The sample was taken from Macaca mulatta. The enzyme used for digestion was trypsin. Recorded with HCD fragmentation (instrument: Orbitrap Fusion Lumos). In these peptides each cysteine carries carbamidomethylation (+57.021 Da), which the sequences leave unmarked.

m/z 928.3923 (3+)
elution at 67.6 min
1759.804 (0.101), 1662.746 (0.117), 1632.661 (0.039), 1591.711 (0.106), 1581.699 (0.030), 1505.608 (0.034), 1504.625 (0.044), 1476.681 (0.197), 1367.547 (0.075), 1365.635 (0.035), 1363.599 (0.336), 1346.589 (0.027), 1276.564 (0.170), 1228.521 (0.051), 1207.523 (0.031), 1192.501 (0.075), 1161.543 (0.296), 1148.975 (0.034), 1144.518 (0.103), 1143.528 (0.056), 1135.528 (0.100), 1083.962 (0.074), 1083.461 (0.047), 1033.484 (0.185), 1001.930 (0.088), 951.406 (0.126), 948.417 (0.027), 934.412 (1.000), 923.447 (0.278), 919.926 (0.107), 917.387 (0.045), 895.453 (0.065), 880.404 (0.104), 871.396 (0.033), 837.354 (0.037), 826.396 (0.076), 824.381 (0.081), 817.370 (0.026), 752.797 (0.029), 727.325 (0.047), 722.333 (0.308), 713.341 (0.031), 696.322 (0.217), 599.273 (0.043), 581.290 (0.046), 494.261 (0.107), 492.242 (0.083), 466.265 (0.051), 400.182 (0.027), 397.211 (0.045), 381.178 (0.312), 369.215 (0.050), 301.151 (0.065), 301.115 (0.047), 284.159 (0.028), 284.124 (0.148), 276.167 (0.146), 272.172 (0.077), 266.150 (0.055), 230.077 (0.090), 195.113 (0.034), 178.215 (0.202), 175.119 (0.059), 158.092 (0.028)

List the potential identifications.
GGDVASMYTPTAQHCQMMCTFHPR
Confidence: almost certain

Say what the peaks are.
y15^2+ = 951.406 | b3 = 230.077 | y16^2+ = 1001.930 | y2 = 272.172 | y19^2+ = 1192.501 | y10 = 1367.547 | y17^2+ iso1 = 1083.962 | y1 = 175.119 | y17^2+ = 1083.461 | y12 = 1632.661 | y18^2+ = 1148.975 | y9 = 1207.523 | y1-NH3 = 158.092 | y7 = 948.417 | b5 = 400.182 | y6 = 817.370

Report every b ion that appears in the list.
b3 and b5.

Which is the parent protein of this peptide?
Plasma kallikrein (EGK_16299, G7MSF7), residues 33 to 56.